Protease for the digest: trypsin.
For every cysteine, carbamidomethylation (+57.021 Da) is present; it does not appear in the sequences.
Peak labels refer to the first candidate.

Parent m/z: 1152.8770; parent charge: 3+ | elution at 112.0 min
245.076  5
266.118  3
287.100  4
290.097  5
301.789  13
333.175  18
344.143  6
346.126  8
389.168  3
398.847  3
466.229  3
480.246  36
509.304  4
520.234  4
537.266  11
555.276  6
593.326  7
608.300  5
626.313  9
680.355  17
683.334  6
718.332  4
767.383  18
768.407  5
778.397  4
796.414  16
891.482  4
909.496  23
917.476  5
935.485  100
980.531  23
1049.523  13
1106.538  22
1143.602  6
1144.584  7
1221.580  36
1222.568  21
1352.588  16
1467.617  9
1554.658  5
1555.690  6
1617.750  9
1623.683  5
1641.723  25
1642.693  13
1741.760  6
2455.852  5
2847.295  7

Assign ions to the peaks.
* 333.175 = y3 +DAK
* 480.246 = y4 +F
* 593.326 = y5 +I
* 680.355 = y6 +S
* 767.383 = y7 +S
* 935.485 = y9 +PA
* 1049.523 = y10 +N
* 1106.538 = y11 +G
* 1221.580 = y12 +N[+0.9840]
* 1352.588 = y13 +M
* 1467.617 = y14 +D
* 1554.658 = y15 +S
* 1641.723 = y16 +S
* 555.276 = b6
* 626.313 = b7 +A
* 683.334 = b8 +G
* 796.414 = b9 +I
* 909.496 = b10 +L
* 980.531 = b11 +A
* 1143.602 = b12 +Y
* 1617.750 = b16
* 917.476 = y9-H2O
* 1623.683 = y16-H2O
* 537.266 = b6-H2O
* 608.300 = b7-H2O
* 778.397 = b9-H2O
* 891.482 = b10-H2O
* 245.076 = internal-ED
* 290.097 = internal-SSD
* 344.143 = internal-DEV
* 389.168 = internal-VSSD

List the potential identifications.
#1 ASEGPLAGILAYTEDEVVSSDMN[+0.9840]GNPASSIFDAK	0.99

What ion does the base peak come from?
The peak at m/z 935.485 is the ion y9, which here means the last 9 residues (PASSIFDAK), charge 1+.

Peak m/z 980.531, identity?
Ion b11 is the peak at m/z 980.531: the first 11 residues (ASEGPLAGILA), charge 1+.